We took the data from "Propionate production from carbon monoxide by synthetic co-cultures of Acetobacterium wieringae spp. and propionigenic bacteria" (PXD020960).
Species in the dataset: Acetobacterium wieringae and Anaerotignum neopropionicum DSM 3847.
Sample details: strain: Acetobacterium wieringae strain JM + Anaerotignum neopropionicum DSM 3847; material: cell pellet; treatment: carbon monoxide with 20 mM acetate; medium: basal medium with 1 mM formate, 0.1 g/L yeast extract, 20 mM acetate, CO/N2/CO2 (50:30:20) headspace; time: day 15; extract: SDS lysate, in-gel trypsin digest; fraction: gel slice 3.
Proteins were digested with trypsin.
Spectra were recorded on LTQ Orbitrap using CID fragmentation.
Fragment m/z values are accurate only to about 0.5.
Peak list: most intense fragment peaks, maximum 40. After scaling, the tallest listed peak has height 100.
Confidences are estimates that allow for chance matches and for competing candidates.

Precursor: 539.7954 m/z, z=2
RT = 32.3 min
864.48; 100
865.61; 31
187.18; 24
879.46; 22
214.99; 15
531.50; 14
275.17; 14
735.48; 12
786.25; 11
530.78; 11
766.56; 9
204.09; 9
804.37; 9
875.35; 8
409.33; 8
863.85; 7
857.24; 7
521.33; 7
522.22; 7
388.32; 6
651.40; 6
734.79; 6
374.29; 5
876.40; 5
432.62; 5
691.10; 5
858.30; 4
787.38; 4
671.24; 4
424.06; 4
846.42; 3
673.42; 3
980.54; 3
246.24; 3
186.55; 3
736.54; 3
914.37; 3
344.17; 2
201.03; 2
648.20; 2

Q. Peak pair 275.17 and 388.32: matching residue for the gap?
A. Measured gap 113.15 versus residue mass 113.08: a match to leucine or isoleucine (L/I).

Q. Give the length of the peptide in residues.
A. Residues: 10.

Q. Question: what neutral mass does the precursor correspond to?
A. Neutral mass = 2 × (m/z − 1.00728) = 1077.576 Da.

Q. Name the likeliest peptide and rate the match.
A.
1) TIESM[+15.9949]LLAGK (prob. 99%)

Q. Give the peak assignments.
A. 864.48 y_8, 865.61 y_8 isotope, 187.18 a_2 or y_2-NH3, 214.99 b_2, 275.17 y_3, 735.48 y_7, 786.25 b_7-H2O, 530.78 parent-H2O++, 204.09 y_2, 804.37 b_7, 875.35 b_8, 388.32 y_4, 876.40 b_8 isotope, 432.62 y_8++, 787.38 b_7-H2O isotope, 846.42 y_8-H2O, 673.42 b_6-H2O, 736.54 y_7 isotope, 914.37 b_9-H2O, 344.17 b_3

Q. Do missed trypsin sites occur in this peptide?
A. No missed sites.